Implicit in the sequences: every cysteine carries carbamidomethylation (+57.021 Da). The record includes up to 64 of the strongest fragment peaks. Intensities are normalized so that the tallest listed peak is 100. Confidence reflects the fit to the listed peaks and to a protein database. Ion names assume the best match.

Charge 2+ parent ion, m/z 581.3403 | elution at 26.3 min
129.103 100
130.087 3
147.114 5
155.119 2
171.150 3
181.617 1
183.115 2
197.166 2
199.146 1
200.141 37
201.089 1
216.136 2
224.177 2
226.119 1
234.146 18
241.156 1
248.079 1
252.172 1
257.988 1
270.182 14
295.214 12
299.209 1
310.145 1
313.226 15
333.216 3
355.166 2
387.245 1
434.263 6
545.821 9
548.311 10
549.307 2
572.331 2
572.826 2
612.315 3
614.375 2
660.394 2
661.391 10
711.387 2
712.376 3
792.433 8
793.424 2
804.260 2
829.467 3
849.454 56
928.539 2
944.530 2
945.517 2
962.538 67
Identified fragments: {"147.114": "y(1)", "234.146": "y(2)", "333.216": "y(3)", "434.263": "y(4)", "548.311": "y(5)", "661.391": "y(6)", "792.433": "y(7)", "849.454": "y(8)", "962.538": "y(9)", "545.821": "y(10)++", "200.141": "b(2)", "313.226": "b(3)", "614.375": "b(6)", "829.467": "b(8)", "928.539": "b(9)", "129.103": "y(1)-H2O", "130.087": "y(1)-NH3", "216.136": "y(2)-H2O", "944.530": "y(9)-H2O", "945.517": "y(9)-NH3", "183.115": "b(2)-NH3", "295.214": "b(3)-H2O", "711.387": "b(7)-NH3", "572.331": "prec-H2O++", "572.826": "prec-NH3++", "299.209": "int KLG"}
Possible identities:
  AKLGMLNTVSK (0.99)
Formula: C50H92N14O15S; Theoretical neutral mass: 1160.6587 Da; Matched intensity: 89%; Bond coverage: 10 of 10; Species: Homo sapiens; Precursor neutral mass: 1160.666 Da; Residues whose order the peaks leave open: none

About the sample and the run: The sample originates from Homo sapiens. Enzymatic digestion was performed using trypsin. Tandem mass spectra were obtained by HCD.